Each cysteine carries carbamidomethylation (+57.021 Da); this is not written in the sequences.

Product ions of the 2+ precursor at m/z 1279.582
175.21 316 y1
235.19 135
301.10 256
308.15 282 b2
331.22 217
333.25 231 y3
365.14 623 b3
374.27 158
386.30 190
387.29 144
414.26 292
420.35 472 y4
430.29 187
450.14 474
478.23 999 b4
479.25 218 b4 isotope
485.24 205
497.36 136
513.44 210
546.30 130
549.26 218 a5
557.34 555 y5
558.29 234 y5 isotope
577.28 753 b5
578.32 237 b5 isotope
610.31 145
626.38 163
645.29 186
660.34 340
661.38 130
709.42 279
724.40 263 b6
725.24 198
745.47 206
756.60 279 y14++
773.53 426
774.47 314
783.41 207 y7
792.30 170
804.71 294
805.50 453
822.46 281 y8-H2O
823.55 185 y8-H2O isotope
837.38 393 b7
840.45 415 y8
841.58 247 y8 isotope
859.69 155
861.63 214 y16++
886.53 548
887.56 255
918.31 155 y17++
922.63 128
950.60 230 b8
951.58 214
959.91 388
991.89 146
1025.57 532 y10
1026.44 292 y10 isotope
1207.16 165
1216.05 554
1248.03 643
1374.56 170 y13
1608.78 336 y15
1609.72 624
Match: M(ox)CGLVM(ox)LLPHGYEGQGPEHSSAR (0.99)
Modified residues: oxidation on M1 and oxidation on M6; Formula: C107H168N32O35S3; Calculated mass: 2557.1512 Da; Bond coverage: 16 of 22; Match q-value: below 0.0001; Observed mass: 2557.149 Da; Order not shown by the fragments: M1-C2, G11-E13, G14-Q15, P17-E18, S21-A22

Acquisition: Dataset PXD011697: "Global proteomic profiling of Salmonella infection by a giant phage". Sample conditions: organism: Salmonella enterica serovar Typhimurium; material: cells; medium: M9CA medium with glucose. Cleavage enzyme: trypsin. MS instrument: Orbitrap Fusion Lumos. Fragment masses are of low resolution, good to about 0.5 m/z.